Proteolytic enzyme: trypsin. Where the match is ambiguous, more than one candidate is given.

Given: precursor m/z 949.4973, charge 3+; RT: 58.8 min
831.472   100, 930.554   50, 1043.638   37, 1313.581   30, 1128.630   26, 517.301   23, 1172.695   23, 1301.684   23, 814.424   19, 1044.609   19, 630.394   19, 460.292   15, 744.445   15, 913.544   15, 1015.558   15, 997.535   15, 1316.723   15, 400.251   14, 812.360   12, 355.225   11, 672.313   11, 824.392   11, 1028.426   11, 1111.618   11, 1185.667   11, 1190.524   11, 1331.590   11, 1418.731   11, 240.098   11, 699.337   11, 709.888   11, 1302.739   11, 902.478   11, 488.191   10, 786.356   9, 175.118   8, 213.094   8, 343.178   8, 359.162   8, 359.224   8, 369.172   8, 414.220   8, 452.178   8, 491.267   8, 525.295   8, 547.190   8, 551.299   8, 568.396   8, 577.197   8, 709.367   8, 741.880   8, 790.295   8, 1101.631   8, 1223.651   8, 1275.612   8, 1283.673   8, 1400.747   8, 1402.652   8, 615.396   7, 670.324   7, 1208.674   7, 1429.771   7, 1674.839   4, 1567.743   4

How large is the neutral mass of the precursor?
Taking the proton mass 1.00728 off the m/z and then multiplying by 3 gives 2845.470 Da.

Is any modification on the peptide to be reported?
No.

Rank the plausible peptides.
KGTITIQDTGIGMTQEELVSNLGTIAR [99%]

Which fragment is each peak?
y1 at 175.118; b4 at 400.251; y4 at 460.292; y5 at 517.301; y6 at 630.394; b14^2+ at 709.367; y7 at 744.445; y8 at 831.472; y9 at 930.554; b10-18 at 997.535; b10 at 1015.558; y10 at 1043.638; b11-17 at 1111.618; b11 at 1128.630; b12 at 1185.667; y12-18 at 1283.673; y12 at 1301.684; y13 at 1429.771; b16 at 1674.839